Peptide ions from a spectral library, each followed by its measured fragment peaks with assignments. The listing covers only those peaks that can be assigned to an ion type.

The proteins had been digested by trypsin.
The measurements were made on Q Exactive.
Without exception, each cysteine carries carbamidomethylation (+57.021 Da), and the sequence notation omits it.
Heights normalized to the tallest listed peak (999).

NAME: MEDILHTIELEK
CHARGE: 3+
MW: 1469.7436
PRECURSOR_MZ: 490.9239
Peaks
104.054 | 999 [M immonium] / 110.072 | 885 [H immonium] / 129.103 | 566 [y1-H2O] / 130.087 | 451 [y1-NH3] / 869.479 | 402 [y7] /
147.113 | 364 [y1] / 201.124 | 286 [internal DI-CO] / 245.077 | 274 [internal ED] / 732.418 | 265 [y6] / 102.056 | 257 [E immonium] /
233.096 | 240 [a2] / 258.146 | 231 [y2-H2O] / 851.453 | 203 [y7-H2O] / 215.140 | 181 [internal TI] / 251.151 | 156 [internal LH] /
481.240 | 151 [internal HTIE] / 239.115 | 125 [internal HT] / 358.162 | 123 [internal EDI] / 518.282 | 120 [y4] / 187.145 | 115 [internal TI-CO] /
276.155 | 115 [y2] / 389.240 | 114 [y3] / 229.119 | 113 [internal DI] / 631.366 | 105 [y5] / 243.135 | 97 [internal IE] /
261.091 | 80 [b2] / 352.198 | 75 [internal LHT] / 344.183 | 74 [internal TIE] / 227.066 | 71 [internal ED-H2O] / 376.118 | 70 [b3] /
223.156 | 63 [internal LH-CO] / 334.186 | 58 [internal LHT-H2O] / 500.270 | 52 [y4-H2O] / 197.129 | 51 [internal TI-H2O] / 217.082 | 48 [internal ED-CO] /
457.267 | 33 [internal TIEL] / 221.104 | 31 [internal HT-H2O] / 479.265 | 28 [internal DILH] / 982.545 | 23 [y8] / 605.834 | 22 [y10²⁺] /
548.328 | 19 [y9²⁺] / 340.151 | 19 [internal EDI-H2O]
END
Chance of being right: 99%